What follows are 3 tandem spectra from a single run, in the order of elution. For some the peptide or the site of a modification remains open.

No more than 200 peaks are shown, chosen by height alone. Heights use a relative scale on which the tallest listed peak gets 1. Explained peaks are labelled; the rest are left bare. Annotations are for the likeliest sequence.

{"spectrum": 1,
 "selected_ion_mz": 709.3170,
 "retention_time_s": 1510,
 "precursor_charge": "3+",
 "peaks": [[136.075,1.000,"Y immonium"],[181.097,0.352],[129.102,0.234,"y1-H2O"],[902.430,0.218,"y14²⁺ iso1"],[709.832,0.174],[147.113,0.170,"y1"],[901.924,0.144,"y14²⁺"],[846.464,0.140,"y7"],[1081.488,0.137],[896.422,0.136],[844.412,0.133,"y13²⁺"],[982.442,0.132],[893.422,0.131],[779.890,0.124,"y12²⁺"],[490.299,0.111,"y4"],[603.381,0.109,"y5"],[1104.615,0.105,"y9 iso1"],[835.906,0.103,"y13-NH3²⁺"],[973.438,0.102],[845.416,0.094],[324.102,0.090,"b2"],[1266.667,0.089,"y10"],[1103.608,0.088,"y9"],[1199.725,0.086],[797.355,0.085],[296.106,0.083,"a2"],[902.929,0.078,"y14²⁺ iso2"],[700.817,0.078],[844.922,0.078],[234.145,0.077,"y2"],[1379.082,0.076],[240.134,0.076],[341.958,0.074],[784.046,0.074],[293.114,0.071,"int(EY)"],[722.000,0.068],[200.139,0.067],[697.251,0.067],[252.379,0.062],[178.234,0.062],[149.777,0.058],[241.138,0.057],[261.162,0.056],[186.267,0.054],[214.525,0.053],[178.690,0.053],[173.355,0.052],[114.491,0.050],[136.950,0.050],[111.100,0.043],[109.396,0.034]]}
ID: YC[+57.0215]DEYEYEKNEIAK[+57.0215]SK
Certainty: likely

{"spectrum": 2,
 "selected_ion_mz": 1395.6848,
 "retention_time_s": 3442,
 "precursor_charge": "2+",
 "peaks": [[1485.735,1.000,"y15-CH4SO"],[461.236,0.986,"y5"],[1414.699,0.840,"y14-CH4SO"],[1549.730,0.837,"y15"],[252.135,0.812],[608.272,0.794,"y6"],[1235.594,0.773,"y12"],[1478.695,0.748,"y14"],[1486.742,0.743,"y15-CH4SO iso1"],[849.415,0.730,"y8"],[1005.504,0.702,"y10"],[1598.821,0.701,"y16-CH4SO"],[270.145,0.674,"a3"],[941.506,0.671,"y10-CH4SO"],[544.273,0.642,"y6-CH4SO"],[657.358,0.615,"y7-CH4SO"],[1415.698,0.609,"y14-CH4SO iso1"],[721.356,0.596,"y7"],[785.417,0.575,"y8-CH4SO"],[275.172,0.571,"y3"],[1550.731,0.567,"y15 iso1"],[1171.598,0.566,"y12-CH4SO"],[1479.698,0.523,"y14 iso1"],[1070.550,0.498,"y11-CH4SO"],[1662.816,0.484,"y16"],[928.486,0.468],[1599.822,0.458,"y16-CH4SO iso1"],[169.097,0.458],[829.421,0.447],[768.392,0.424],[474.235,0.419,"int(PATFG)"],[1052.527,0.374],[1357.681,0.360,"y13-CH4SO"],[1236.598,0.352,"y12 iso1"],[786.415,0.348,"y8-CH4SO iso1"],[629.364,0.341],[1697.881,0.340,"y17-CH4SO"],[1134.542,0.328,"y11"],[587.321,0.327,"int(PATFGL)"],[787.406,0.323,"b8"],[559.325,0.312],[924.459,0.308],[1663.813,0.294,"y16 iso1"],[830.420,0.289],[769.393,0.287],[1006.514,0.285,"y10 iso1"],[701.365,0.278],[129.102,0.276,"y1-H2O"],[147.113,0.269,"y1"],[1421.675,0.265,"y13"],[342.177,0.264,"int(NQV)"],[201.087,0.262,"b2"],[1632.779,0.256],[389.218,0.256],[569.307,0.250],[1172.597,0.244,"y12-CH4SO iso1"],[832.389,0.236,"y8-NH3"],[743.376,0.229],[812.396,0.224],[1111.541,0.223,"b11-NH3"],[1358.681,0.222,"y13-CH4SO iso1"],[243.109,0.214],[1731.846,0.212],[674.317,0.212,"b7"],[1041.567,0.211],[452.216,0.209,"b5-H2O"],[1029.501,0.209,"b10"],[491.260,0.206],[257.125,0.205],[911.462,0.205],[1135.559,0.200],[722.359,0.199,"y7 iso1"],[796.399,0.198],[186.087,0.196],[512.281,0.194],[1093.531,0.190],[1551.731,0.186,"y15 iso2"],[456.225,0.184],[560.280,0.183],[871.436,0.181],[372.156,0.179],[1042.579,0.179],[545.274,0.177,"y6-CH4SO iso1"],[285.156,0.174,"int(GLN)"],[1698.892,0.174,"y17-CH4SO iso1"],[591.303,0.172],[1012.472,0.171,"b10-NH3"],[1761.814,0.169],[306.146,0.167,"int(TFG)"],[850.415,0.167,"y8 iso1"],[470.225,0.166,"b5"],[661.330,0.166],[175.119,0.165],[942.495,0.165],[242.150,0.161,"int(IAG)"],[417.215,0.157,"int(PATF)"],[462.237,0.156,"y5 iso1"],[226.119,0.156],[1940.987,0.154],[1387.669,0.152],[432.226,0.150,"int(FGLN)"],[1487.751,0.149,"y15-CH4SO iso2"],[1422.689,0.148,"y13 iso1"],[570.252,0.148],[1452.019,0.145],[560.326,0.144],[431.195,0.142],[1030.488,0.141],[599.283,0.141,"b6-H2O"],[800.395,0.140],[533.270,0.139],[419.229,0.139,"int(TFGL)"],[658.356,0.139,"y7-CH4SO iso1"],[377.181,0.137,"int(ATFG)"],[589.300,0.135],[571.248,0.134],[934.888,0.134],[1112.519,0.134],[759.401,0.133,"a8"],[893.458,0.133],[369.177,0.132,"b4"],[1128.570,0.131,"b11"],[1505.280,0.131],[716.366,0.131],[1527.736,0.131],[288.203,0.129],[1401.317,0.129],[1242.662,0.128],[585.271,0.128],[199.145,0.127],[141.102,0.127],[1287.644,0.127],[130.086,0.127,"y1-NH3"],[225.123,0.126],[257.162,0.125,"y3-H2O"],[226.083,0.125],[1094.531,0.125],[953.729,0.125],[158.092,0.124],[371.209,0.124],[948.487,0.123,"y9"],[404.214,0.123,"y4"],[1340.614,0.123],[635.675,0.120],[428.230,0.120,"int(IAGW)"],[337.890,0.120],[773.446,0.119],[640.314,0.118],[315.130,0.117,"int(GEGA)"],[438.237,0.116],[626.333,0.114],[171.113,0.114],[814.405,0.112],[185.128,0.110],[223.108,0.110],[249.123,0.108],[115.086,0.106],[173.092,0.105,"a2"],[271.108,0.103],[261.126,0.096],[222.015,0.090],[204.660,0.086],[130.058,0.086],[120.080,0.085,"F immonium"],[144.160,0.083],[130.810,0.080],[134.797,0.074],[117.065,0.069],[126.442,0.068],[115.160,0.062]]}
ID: GE[+14.0157]PATFGLNQVIAGWTEGVQLM[+15.9949]GEGAK
Certainty: very likely
Calculated mass: 2789.3694 Da; Explained intensity: 62%

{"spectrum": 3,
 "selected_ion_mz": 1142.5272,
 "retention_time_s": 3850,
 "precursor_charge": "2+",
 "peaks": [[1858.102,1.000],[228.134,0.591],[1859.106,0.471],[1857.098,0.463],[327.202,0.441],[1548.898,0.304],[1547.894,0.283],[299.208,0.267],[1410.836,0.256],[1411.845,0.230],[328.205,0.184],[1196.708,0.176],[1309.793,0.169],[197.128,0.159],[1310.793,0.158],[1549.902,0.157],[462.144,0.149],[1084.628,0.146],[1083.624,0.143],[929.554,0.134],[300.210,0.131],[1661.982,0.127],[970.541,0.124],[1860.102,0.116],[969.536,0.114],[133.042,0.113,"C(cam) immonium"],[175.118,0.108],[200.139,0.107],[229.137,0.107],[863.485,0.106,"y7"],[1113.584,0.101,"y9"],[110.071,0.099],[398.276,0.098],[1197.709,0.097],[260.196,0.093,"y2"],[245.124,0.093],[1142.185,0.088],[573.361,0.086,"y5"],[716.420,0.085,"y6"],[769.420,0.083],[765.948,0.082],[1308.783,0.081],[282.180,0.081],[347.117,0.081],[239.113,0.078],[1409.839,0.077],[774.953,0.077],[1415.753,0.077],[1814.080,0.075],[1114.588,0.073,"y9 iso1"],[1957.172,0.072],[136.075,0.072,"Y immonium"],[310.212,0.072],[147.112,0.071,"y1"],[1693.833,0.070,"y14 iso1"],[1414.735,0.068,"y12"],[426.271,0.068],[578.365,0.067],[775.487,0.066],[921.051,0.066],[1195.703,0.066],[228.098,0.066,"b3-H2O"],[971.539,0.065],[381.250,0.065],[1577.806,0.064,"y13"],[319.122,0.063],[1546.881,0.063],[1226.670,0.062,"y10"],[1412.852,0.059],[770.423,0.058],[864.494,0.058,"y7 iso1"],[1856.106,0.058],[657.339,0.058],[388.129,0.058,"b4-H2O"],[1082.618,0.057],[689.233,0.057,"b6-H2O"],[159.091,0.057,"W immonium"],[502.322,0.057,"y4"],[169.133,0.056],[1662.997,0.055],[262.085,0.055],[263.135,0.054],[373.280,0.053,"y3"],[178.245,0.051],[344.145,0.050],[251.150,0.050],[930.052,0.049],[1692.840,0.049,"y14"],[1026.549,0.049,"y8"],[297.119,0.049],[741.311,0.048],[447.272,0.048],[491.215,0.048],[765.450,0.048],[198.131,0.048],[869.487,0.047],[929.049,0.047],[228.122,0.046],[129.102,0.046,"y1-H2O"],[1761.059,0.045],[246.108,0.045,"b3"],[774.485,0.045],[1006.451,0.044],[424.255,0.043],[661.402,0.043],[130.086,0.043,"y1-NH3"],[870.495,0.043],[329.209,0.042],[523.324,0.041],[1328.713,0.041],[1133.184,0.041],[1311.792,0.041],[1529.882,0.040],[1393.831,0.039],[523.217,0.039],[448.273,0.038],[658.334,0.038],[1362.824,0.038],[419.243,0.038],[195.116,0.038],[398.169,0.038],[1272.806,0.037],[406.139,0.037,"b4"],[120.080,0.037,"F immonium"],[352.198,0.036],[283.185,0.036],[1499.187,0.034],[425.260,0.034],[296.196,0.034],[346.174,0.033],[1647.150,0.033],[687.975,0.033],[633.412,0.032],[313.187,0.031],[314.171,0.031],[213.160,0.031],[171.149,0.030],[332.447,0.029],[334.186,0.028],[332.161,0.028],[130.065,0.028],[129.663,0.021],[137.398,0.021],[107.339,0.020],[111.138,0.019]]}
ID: SGTC[+57.0215]WDYSTLSYFE[+14.0157]AEILK
Certainty: toss-up

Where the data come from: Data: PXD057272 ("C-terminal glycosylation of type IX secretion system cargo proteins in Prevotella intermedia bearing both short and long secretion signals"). The material is from Prevotella intermedia ATCC 25611 = DSM 20706. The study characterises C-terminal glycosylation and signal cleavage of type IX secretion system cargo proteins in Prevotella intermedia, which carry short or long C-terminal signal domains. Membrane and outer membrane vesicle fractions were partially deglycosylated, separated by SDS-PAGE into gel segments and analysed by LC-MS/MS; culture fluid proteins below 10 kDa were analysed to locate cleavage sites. The sample: strain: ATCC 25611; medium: brain-heart infusion and tryptic soy broth with hemin, vitamin K and cysteine; time: 24 h growth. Digest: trypsin. Measured on Orbitrap Fusion Lumos.